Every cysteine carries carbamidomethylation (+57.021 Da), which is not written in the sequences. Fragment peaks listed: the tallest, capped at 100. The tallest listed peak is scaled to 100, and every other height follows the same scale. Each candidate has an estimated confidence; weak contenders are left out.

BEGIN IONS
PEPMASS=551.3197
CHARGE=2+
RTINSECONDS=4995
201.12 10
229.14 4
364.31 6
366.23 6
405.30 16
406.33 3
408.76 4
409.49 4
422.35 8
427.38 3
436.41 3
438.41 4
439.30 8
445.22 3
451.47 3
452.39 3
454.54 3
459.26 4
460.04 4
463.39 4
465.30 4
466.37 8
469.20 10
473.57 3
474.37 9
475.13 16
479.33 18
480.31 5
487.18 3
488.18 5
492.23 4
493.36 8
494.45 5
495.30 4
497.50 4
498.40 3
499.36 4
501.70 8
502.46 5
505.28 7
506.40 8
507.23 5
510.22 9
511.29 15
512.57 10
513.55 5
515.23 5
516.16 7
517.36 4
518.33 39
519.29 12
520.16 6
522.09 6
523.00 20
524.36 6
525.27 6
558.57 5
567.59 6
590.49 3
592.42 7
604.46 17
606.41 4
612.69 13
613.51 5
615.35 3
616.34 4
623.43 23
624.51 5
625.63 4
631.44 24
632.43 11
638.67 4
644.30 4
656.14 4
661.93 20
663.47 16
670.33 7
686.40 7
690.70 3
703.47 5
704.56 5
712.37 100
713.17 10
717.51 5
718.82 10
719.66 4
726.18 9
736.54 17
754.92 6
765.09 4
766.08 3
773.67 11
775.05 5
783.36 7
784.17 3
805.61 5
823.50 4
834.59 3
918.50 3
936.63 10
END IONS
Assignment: GPNGLAILSLF
Est. probability: 90%
Other contenders: none
Mods: none
Monoisotopic mass: 1100.6230 Da
Precursor mass error: +1.7 ppm
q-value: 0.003
Peptide ends: one end was not made by the enzyme
Peaks accounted for: 366.23 is y3, 479.33 is y4, 592.42 is y5, 663.47 is y6, 439.30 is b5, 510.22 is b6, 623.43 is b7, 736.54 is b8, 823.50 is b9, 936.63 is b10, 422.35 is b5-NH3, 493.36 is b6-NH3, 606.41 is b7-NH3, 805.61 is b9-H2O, 480.31 is y4 isotope, 624.51 is b7 isotope

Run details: The study's record names Mus musculus and Rattus norvegicus. Sample details: material: brain membrane fraction; treatment: affinity purification with anti-NRX1-3; method: Orbitrap Elite, CID top10. The proteins had been digested by trypsin. Fragmentation: CID. MS2 resolution: low (0.5 m/z tolerance).